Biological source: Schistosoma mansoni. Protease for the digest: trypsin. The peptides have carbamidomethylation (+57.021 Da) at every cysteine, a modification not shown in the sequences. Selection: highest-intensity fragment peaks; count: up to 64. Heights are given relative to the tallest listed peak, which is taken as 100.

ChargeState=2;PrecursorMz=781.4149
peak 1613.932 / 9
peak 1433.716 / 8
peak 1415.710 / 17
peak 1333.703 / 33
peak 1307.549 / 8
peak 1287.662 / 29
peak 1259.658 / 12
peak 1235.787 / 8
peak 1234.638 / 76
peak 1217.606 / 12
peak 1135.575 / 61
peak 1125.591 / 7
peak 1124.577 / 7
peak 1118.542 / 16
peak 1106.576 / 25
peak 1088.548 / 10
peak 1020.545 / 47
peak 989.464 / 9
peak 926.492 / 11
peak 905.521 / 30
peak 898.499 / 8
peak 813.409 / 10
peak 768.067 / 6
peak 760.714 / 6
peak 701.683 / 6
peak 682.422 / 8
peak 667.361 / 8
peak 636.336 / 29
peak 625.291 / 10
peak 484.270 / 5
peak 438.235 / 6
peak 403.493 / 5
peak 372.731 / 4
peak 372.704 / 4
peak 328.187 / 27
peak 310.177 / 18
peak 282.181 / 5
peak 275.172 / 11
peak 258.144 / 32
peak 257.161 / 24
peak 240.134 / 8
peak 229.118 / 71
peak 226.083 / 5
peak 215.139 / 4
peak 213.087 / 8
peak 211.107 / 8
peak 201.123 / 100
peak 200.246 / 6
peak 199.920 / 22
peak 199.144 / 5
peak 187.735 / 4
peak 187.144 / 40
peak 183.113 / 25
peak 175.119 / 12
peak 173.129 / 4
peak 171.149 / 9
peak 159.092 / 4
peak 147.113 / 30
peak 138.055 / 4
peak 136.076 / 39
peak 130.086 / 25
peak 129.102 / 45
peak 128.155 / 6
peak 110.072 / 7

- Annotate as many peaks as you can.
  147.113: y1 +K; 275.172: y2 +Q; 438.235: y3 +Y; 636.336: y5 +PT; 905.521: y7 +RL; 1020.545: y8 +D; 1135.575: y9 +D; 1234.638: y10 +V; 1333.703: y11 +V; 667.361: y11++; 229.118: b2 +EV; 328.187: b3 +V; 813.409: b7; 926.492: b8 +L; 1287.662: b11 +PTY; 1415.710: b12 +Q; 129.102: y1-H2O; 130.086: y1-NH3; 257.161: y2-H2O; 258.144: y2-NH3; 1118.542: y9-NH3; 1217.606: y10-NH3; 211.107: b2-H2O; 310.177: b3-H2O; 1106.576: b10-H2O; 201.123: a2; 898.499: a8; 1259.658: a11; 171.149: internal VV-CO; 199.144: internal VV; 136.076: Y immonium

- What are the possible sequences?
  EVVVDDRLPTYQK
Confidence in the match: 99%